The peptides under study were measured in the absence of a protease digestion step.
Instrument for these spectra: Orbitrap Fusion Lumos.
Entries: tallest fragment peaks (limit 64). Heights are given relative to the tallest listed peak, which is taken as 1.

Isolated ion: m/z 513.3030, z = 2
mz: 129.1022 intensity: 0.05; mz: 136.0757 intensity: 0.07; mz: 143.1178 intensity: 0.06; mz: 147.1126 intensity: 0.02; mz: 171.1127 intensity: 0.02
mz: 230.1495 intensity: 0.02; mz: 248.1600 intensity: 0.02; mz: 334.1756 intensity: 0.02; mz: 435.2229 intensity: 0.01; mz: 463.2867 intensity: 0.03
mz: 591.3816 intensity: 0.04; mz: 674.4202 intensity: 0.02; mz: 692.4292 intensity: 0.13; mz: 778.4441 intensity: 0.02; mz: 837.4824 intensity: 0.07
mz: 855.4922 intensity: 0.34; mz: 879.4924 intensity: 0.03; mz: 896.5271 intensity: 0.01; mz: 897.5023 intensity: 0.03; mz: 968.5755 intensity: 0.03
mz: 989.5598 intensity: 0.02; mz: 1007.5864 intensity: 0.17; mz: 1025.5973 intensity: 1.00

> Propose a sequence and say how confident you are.
* GLYTKSKTK (confidence 99%)

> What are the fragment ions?
y1-H2O+ (129.10) | imm(Y) (136.08) | a2+ (143.12) | y1+ (147.11) | b2+ (171.11) | y2-H2O+ (230.15) | y2+ (248.16) | b3+ (334.18) | b4+ (435.22) | y4+ (463.29) | y5+ (591.38) | y6-H2O+ (674.42) | y6+ (692.43) | b7+ (778.44) | y7-H2O+ (837.48) | y7+ (855.49) | b8+ (879.49) | y8+ (968.58) | p+ (1025.60)

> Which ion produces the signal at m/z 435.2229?
The peak at m/z 435.2229 comes from b4+, that is, the first 4 residues (GLYT), charge 1+.

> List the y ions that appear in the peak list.
y1, y2, y4, y5, y6, y7 and y8.

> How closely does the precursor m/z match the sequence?
theoretical_mz=513.3031; error=-0.2 ppm.

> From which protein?
Polynucleotide 5'-hydroxyl-kinase NOL9 (NOL9, Q5SY16), residues 455 to 463.